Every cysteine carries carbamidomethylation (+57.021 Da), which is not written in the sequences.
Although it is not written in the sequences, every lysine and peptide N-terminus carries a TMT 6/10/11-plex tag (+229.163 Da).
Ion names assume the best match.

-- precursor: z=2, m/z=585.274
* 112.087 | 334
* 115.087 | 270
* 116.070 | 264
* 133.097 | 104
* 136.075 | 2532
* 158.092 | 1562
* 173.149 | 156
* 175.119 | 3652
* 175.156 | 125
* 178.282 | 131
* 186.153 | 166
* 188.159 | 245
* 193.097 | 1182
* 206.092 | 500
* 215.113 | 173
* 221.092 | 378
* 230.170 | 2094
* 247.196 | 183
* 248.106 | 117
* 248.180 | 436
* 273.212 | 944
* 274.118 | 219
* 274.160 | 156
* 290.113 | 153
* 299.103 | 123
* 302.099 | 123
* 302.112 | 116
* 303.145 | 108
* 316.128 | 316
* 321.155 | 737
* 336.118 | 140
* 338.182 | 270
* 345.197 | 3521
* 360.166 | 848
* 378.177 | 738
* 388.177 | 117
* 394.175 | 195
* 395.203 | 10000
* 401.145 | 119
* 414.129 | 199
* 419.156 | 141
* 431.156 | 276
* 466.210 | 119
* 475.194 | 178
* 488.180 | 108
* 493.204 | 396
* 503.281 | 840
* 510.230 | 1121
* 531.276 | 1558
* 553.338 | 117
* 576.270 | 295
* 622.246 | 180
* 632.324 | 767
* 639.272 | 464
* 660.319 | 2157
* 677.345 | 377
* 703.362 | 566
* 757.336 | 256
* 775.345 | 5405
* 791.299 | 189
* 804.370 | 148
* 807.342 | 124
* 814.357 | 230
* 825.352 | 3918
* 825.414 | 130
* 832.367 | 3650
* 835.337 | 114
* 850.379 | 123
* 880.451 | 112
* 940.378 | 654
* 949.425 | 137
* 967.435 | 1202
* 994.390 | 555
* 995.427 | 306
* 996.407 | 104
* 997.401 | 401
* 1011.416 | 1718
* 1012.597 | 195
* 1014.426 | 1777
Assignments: 175.12 is y1 | 338.18 is y2 | 395.20 is y3 | 510.23 is y4 | 639.27 is y5 | 825.35 is y6 | 345.20 is b1 | 531.28 is b2 | 660.32 is b3 | 775.35 is b4 | 832.37 is b5 | 995.43 is b6 | 158.09 is y1-NH3 | 321.16 is y2-NH3 | 378.18 is y3-NH3 | 493.20 is y4-NH3 | 622.25 is y5-NH3 | 807.34 is y6-H2O | 757.34 is b4-H2O | 814.36 is b5-H2O | 503.28 is a2 | 632.32 is a3 | 804.37 is a5 | 967.44 is a6 | 576.27 is parent-H2O++ | 193.10 is int GY-CO | 221.09 is int GY | 302.10 is int EDG | 316.13 is int WE | 336.12 is int DGY | 431.16 is int WED | 488.18 is int WEDG | 112.09 is R-NH3 immonium | 136.08 is Y immonium | 230.17 is intact tag
First choice: DWEDGYR
P(correct): 0.99
Runners-up: none
Mods: only the fixed ones
Molecular formula: C49[13C]4H73N12[15N]O17
Theoretical neutral mass: 1168.5352 Da
Explained intensity: 79%
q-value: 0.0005
Measured neutral mass: 1168.533 Da
Order not fixed by the main ion series: none

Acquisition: Proteins were digested with trypsin. The instrument was Orbitrap Fusion Lumos.